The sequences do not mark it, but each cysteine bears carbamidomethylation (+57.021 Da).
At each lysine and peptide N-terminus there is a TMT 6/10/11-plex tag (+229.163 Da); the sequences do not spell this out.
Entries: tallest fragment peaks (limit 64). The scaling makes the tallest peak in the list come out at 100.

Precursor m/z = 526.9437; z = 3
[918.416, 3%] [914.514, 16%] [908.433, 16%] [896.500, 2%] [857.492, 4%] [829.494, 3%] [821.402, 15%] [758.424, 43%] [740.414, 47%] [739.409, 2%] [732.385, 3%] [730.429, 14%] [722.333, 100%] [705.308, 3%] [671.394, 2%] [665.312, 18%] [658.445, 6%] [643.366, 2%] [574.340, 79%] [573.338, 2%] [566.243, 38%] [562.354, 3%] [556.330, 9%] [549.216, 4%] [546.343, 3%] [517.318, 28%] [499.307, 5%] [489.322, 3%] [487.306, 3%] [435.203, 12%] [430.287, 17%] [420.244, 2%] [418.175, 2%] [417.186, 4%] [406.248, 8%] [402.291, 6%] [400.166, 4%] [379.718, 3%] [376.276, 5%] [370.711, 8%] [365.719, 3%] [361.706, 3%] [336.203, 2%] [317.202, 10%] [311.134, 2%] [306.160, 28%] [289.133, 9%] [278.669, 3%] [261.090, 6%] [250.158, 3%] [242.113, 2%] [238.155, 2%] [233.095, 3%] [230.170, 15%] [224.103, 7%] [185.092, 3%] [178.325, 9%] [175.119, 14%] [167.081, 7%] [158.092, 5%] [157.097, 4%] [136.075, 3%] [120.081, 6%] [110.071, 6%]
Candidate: SISGPSVGVMEMR - 99%
Mods: only the fixed ones; Formula: C63[13C]4H116N17[15N]O21S2; Calculated monoisotopic mass: 1577.8108 Da; Intensity explained: 86%; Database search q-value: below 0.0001; Source protein: Nucleoporin NUP35 (NUP35, Q8NFH5); Residues: 53-65; Neutral mass: 1577.809 Da; Residues whose order the peaks leave open: none
Ions assigned: 722.33: y6; 574.34: b4; 740.41: b6-H2O; 758.42: b6; 566.24: y4; 306.16: y2; 517.32: b3; 665.31: y5; 430.29: b2; 908.43: y8; 914.51: b8; 230.17: tag ion; 821.40: y7; 175.12: y1; 730.43: a6; 435.20: y3; 317.20: b1; 556.33: b4-H2O; 289.13: y2-NH3; 224.10: int SGP-H2O; 167.08: int PS-H2O; 261.09: int ME; 402.29: a2; 499.31: b3-H2O; 158.09: y1-NH3; 857.49: b7; 549.22: y4-NH3; 157.10: int VG; 546.34: a4; 705.31: y6-NH3; 829.49: a7; 233.10: int ME-CO; 489.32: a3; 185.09: int PS; 671.39: b5; 896.50: b8-H2O; 242.11: int SGP; 418.18: y3-NH3

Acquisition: Species of origin: Homo sapiens. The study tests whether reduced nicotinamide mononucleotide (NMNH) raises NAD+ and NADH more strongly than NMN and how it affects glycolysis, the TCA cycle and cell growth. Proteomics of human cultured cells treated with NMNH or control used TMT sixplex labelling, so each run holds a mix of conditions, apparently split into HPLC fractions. Experimental condition: material: cultured cells. Protein cleavage by trypsin. Fragmentation was carried out by HCD, with Orbitrap Fusion Lumos as the instrument.